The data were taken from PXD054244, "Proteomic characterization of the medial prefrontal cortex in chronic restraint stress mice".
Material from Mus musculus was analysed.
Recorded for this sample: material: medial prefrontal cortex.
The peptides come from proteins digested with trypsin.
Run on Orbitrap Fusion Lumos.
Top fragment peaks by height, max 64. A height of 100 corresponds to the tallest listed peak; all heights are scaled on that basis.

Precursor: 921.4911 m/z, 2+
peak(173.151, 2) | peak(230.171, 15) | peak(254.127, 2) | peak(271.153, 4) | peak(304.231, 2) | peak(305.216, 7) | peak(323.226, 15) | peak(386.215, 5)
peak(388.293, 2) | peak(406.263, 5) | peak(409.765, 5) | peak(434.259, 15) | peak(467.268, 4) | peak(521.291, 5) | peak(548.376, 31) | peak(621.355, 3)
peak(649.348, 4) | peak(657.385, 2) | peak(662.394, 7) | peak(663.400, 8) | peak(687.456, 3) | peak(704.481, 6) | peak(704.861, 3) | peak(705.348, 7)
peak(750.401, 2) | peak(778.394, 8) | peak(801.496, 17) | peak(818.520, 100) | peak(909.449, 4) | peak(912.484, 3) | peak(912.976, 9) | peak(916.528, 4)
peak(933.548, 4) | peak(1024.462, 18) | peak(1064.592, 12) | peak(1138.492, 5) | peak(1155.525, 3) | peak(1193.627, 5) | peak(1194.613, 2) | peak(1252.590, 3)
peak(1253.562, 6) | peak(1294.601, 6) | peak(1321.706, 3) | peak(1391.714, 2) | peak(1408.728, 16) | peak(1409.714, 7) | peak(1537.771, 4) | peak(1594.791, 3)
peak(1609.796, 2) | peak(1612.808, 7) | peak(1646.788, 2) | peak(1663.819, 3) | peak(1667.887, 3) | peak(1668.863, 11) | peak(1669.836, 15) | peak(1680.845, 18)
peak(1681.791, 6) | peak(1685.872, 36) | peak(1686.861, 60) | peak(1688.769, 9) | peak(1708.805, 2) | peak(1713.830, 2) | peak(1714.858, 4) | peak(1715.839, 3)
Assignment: (+304.21)-ESQEMDNRPK(+304.21) (very strong)
Modifications: a TMTpro tag on the N-terminus and a TMTpro tag on K10 | Mass error: +4.2 ppm | Explained intensity: 52% | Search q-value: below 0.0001 | Protein: Adaptin ear-binding coat-associated protein 1 (Necap1, Q9CR95) | Order not fixed by the main ion series: P9-K10
What each peak is: 271.153: int NR, 305.216: tag ion, 406.263: a1, 434.259: b1, 467.268: y5++, 521.291: b2, 548.376: y2, 621.355: a3, 649.348: b3, 687.456: y3-NH3, 704.481: y3, 704.861: y9++, 750.401: a4, 778.394: b4, 801.496: y4-NH3, 818.520: y4, 909.449: b5, 912.484: p-H2O++, 912.976: p-NH3++, 916.528: y5-NH3, 933.548: y5, 1024.462: b6, 1064.592: y6, 1138.492: b7, 1193.627: y7, 1294.601: b8, 1321.706: y8, 1391.714: y9-NH3, 1408.728: y9